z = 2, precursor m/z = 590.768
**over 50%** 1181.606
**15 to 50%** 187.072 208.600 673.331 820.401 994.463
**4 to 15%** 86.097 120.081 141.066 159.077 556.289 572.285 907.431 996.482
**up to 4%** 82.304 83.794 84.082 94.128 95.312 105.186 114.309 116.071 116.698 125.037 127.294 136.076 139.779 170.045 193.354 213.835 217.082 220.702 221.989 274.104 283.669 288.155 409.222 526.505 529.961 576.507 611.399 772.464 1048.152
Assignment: GESSFTYRAY (0.99)
Mods: none
Elemental formula: C53H73N13O18
Monoisotopic mass: 1179.5197 Da
Intensity explained: 42%
Bonds covered: 6 of 9
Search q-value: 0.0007
Protein match: Protein SCAF11 (SCAF11, Q99590)
Location: 201-210
Precursor neutral mass: 1179.521 Da
Stretches of unproven order: G1-E2, R8-Y10
Marked peaks: y6 at 820.401, y5 at 673.331, y8 at 994.463, b2 at 187.072, a2 at 159.077, y7 at 907.431, y4 at 572.285, F immonium at 120.081, Y immonium at 136.076, b3 at 274.104, y3 at 409.222, internal-ES at 217.082

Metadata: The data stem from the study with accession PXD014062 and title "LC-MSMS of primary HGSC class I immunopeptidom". Derived from Homo sapiens. Sample conditions: material: ovarian tumor tissue; clinical group: high-grade serous ovarian carcinoma; extract: MHC class I immunoprecipitated peptides (W6/32). Protease digestion: not performed. These spectra were measured on Q Exactive HF.